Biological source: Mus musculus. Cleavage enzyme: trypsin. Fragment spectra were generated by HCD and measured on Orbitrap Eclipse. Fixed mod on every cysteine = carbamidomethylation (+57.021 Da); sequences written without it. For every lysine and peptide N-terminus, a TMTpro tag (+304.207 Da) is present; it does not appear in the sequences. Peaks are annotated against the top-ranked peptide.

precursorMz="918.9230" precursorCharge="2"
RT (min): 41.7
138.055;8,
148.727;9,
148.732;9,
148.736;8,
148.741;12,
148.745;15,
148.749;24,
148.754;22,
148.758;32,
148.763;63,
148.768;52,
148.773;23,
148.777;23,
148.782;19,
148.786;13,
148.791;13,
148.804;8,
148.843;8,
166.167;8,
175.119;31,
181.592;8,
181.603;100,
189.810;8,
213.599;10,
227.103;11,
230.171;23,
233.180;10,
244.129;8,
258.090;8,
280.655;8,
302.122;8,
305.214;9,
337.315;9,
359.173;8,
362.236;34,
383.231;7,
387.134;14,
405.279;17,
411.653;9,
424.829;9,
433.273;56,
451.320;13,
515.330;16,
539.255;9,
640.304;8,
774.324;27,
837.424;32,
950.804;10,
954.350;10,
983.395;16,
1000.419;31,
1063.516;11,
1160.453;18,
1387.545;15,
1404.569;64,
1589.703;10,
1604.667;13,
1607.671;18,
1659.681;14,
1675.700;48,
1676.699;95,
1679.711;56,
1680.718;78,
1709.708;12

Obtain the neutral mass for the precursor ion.
It comes to 1835.831 Da, via (m/z − 1.00728) × 2.

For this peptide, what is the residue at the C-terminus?
Arginine, written R.

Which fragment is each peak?
y1 +R: 175.119
y5: 774.324
y7 +PE: 1000.419
y8 +C: 1160.453
y10 +PF: 1404.569
b1 +G: 362.236
b2 +A: 433.273
b5 +PFC: 837.424
b7 +PE: 1063.516
y7-NH3: 983.395
y10-NH3: 1387.545
a2: 405.279
int CPE: 387.134
whole tag: 305.214

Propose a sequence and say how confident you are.
GAPFCPECYFER (99%)

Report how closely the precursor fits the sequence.
The theoretical value, m/z 918.9221, yields a relative error of +1.0 ppm.

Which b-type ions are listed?
b1, b2, b5 and b7.